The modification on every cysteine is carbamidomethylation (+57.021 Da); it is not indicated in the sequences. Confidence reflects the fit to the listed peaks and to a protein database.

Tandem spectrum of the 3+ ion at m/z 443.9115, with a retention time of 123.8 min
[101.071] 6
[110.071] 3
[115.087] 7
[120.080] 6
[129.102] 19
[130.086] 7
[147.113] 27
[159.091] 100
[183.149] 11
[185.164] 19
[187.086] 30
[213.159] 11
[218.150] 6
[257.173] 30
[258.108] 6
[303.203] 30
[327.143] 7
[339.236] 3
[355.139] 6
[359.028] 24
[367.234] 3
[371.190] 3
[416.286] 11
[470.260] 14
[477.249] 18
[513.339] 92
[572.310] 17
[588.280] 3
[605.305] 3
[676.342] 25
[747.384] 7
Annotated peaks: imm(Q) = 101.071 | y(1)-H2O = 129.102 | y(1)-NH3 = 130.086 | y(1) = 147.113 | a(2) = 185.164 | b(2) = 213.159 | y(2) = 218.150 | int. LEQ = 371.190 | b(4) = 470.260 | y(4) = 477.249 | y(5)-NH3 = 588.280 | y(5) = 605.305 | y(6) = 676.342 | y(7) = 747.384
Candidate: VLEQIAAQMQAK
Probability correct: 99%
PTMs: none; Molecular formula: C57H100N16O18S; Theoretical neutral mass: 1328.7122 Da; Mass error: +0.3 ppm; Matched intensity: 30%; From protein: DNA topoisomerase 4 subunit A (parC, Q88DB5); Observed mass: 1328.713 Da

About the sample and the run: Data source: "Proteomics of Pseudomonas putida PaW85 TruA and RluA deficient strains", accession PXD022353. The sample derives from Pseudomonas putida KT2440. Sample conditions: strain: PaW85 (KT2440 isogenic); material: whole cells; genotype: rluA deletion; medium: M9 glucose + casamino acids; time: mid-log phase. The protein sample was treated with trypsin for digestion. Acquisition was done on LTQ Orbitrap XL.